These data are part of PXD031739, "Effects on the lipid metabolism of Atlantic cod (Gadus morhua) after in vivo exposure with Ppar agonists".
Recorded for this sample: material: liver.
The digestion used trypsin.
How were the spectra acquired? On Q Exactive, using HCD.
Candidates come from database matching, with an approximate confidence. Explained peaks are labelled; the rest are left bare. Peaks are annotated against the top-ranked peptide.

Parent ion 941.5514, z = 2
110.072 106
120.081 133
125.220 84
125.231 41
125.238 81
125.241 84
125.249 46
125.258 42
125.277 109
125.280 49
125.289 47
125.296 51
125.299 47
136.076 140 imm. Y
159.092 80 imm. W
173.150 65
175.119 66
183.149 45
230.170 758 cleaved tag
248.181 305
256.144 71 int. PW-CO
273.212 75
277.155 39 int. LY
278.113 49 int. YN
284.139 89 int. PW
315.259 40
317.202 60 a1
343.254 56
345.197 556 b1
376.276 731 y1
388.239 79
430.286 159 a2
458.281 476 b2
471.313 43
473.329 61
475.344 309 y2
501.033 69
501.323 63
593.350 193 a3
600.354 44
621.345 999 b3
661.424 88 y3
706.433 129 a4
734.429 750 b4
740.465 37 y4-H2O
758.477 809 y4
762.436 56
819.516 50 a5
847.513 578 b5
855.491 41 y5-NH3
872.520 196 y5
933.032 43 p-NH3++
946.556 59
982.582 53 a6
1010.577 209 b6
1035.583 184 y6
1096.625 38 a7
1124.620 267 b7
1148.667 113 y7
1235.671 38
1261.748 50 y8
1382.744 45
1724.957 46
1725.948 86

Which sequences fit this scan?
(tmt)-DLYILYNPWVK(tmt)
Estimated confidence: very strong, 99%

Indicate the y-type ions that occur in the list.
y1, y2, y3, y4, y5, y6, y7 and y8.